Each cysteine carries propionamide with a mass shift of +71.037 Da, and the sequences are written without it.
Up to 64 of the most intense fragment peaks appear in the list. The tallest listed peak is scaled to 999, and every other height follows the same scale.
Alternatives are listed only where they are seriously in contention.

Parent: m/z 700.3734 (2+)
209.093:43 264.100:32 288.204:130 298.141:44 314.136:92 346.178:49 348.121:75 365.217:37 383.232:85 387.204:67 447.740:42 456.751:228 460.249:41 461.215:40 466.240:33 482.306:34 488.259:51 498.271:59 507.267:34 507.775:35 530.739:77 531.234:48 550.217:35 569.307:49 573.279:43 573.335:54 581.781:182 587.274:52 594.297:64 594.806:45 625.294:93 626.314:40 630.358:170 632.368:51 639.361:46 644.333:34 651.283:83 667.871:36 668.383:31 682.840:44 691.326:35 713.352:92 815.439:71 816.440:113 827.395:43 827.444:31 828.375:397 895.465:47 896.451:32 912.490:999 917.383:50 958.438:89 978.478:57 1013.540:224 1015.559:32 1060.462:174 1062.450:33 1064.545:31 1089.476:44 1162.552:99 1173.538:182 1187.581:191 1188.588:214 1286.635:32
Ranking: {"IVCTPGQGLGDLR": 0.99}
Modified residues: only the fixed ones
Monoisotopic mass: 1398.7289 Da
Mass error: +2.4 ppm
Explained intensity: 47%
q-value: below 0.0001
Fragment assignments: 288.204 y2, 460.249 y4, 573.335 y5, 630.358 y6, 815.439 y8, 912.490 y9, 456.751 y9²⁺, 1013.540 y10, 507.267 y10²⁺, 1187.581 y11, 594.297 y11²⁺, 1286.635 y12, 387.204 b3, 488.259 b4, 827.395 b8, 895.465 y9-NH3, 447.740 y9-H2O²⁺, 498.271 y10-H2O²⁺, 1188.588 y11 isotope

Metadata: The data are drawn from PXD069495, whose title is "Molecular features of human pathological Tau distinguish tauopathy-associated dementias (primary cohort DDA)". Taxonomy: Homo sapiens. Sample conditions: material: cerebral cortex; clinical group: Alzheimer disease; extract: sarkosyl-insoluble fraction. Protein cleavage by trypsin. The mass spectrometer was timsTOF Pro.